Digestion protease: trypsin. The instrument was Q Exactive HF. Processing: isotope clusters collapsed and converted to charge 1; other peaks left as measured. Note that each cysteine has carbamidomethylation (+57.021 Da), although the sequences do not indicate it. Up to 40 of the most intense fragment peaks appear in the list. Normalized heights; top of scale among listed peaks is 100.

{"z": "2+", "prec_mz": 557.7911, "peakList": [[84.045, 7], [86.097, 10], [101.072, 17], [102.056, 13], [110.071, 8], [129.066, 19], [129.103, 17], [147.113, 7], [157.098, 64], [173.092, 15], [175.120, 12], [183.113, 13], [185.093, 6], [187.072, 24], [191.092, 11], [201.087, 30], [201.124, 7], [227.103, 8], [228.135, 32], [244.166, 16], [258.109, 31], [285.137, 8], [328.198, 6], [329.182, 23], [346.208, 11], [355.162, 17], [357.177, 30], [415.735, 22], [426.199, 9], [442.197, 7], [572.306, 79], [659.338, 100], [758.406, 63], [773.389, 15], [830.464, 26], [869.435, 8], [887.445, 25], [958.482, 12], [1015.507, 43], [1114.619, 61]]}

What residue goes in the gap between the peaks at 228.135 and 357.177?
A residue mass of 129.043, that of glutamate (E), matches the observed gap of 129.042.

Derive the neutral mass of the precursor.
By the relation M = (m/z − 1.00728) × 2, M is 1113.568 Da.

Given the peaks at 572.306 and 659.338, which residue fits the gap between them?
Difference 87.032, in line with serine (S) (residue mass 87.032).

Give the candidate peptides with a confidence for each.
VGAEVSPEQAK (confidence 99%)

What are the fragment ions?
147.113: y(1); 346.208: y(3); 572.306: y(5); 659.338: y(6); 758.406: y(7); 887.445: y(8); 958.482: y(9); 1015.507: y(10); 157.098: b(2); 228.135: b(3); 357.177: b(4); 201.124: y(2)-17; 328.198: y(3)-18; 329.182: y(3)-17; 869.435: y(8)-18; 129.103: a(2); 129.066: int(GA); 173.092: int(AE-28); 185.093: int(SP); 201.087: int(AE); 227.103: int(PE); 258.109: int(EQ); 355.162: int(PEQ); 426.199: int(PEQA); 442.197: int(SPEQ); 84.045: imm E-18; 101.072: imm Q; 102.056: imm E

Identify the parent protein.
Endoribonuclease L-PSP (SRIMR7_17825, A0ABY3Z2E4), residues 54 to 64.